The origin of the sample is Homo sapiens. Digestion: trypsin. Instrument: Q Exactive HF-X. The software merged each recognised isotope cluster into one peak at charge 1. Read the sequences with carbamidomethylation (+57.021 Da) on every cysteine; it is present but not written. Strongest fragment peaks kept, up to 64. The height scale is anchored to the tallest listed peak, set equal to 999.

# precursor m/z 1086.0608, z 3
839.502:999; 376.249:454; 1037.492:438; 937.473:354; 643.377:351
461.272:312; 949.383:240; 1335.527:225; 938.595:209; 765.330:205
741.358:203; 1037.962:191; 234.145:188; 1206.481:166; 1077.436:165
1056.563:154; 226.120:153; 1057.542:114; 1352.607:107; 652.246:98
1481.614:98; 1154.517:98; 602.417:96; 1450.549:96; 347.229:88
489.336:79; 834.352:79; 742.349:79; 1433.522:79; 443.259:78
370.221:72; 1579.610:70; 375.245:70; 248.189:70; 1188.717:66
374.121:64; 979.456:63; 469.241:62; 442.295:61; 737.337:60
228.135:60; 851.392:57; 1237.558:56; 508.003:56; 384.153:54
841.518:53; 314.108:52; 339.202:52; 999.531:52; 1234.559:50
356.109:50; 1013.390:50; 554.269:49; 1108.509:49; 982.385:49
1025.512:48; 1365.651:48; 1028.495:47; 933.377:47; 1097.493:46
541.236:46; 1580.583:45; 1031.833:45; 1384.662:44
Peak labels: 839.502 [y8-H3PO4+], 937.473 [y8+], 643.377 [y6-H3PO4+], 461.272 [y4+], 949.383 [b8-H3PO4+], 1335.527 [b11-H3PO4+], 765.330 [b6+], 741.358 [y6+], 234.145 [y2+], 1206.481 [b10-H3PO4+], 1077.436 [b9-H3PO4+], 1056.563 [y10-H3PO4+], 1352.607 [y12-H3PO4+], 652.246 [b5+], 1154.517 [y10+], 1450.549 [y12+], 347.229 [y3+], 834.352 [b7-H3PO4+], 443.259 [y4-H2O+], 370.221 [b3+], 1579.610 [y13+], 374.121 [int(EED)], 469.241 [y8++], 737.337 [a6+], 228.135 [int(IN)], 999.531 [y9-H3PO4+], 356.109 [int(EED-H2O)], 554.269 [b5-H3PO4+], 1097.493 [y9+]
Plausible peptides:
* NVRS(ph)DIS(ph)DQEEDEES(ph)EGCPVS(ph)INLSK - very likely
Molecular formula: C117H194N34O64P4S | Calculated mass: 3255.1642 Da | Backbone bonds with an ion: 12 of 25 | Protein's organism: Homo sapiens | Measured neutral mass: 3255.161 Da | Order not shown by the fragments: N1-R3, S4-D5, S7-E13, S15-E16, P19-V20, S21-I22, S25-K26